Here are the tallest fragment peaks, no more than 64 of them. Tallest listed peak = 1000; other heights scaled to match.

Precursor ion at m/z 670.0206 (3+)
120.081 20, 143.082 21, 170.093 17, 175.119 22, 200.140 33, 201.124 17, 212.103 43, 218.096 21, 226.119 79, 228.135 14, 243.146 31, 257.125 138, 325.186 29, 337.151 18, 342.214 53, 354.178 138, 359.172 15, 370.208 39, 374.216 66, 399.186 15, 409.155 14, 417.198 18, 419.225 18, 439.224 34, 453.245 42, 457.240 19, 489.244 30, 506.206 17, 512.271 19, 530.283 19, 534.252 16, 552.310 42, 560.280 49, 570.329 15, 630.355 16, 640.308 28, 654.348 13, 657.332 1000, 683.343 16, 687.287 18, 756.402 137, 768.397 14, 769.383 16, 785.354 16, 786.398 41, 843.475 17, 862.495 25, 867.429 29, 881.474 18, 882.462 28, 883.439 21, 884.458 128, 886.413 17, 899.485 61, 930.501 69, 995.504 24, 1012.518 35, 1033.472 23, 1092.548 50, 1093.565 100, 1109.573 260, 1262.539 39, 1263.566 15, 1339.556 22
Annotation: 175.119 -> y1 +R | 374.216 -> y3 +QA | 489.244 -> y4 +D | 560.280 -> y5 +A | 657.332 -> y6 +P | 756.402 -> y7 +V | 884.458 -> y8 +Q | 1012.518 -> y9 +Q | 1109.573 -> y10 +P | 143.082 -> b2 +AA | 257.125 -> b3 +N | 370.208 -> b4 +I | 457.240 -> b5 +S | 570.329 -> b6 +L | 786.398 -> b8 +TD | 899.485 -> b9 +L | 640.308 -> y6-NH3 | 867.429 -> y8-NH3 | 1092.548 -> y10-NH3 | 552.310 -> b6-H2O | 654.348 -> b7-NH3 | 768.397 -> b8-H2O | 881.474 -> b9-H2O | 882.462 -> b9-NH3 | 342.214 -> a4 | 200.140 -> internal NI-CO | 201.124 -> internal IS | 226.119 -> internal PQ | 228.135 -> internal NI | 325.186 -> internal QVP | 354.178 -> internal PQQ | 417.198 -> internal SLTD | 453.245 -> internal PQQV
Leading candidate: AANISLTDLPQQVPADQAR
Reliability: firm, 99%
Next best: -
Modifications: none
Chemical formula: C85H142N26O30
Monoisotopic mass: 2007.0385 Da
Precursor error: +0.7 ppm
Explained intensity: 78%
From protein: Twinfilin (LOC113495027, A0A7E5VM58)
Location: 217-235
Taxon: Trichoplusia ni
Order not fixed by the main ion series: T7-D8, Q17-A18

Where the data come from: Organisms in this study: Spodoptera frugiperda and Trichoplusia ni. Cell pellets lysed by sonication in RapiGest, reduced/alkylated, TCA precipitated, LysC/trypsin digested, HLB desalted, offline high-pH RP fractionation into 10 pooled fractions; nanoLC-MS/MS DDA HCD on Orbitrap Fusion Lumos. Recorded for this sample: strain: High Five; material: cells; extract: tryptic peptides, high pH reversed-phase prefractionated; method: MaxQuant Andromeda peak list, HCD FTMS. Protein digestion was performed with trypsin. Peaks come from MaxQuant's processed lists, in which most multiply charged fragments are given as 1+.